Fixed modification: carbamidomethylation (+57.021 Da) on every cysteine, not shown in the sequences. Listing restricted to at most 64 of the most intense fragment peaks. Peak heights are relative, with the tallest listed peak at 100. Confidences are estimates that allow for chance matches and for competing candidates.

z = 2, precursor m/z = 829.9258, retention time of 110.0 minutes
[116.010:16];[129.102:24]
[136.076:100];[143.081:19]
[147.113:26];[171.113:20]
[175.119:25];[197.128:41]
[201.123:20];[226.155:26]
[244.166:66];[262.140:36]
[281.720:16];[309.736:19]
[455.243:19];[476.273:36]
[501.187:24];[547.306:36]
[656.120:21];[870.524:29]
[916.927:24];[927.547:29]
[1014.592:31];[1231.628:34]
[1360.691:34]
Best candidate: AAVGEGCSGPLLATLDK (99%)
Modifications: only the fixed ones; Monoisotopic mass: 1657.8345 Da; Mass error: +1.5 ppm; Share of listed intensity explained: 46%; Order taken from the database: V3-G4, G6-C7, P10-L12, T14-L15
What each peak is:
129.102  y1-H2O
143.081  b2
147.113  y1
171.113  internal AV
262.140  y2
476.273  y4
547.306  y5
870.524  y8
927.547  y9
1014.592  y10
1231.628  y12
1360.691  y13

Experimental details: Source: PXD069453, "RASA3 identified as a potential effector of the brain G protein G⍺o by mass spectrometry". Sampled organism(s): Mus musculus. The digesting enzyme was trypsin. Fragment spectra were generated by HCD and measured on Q Exactive Plus.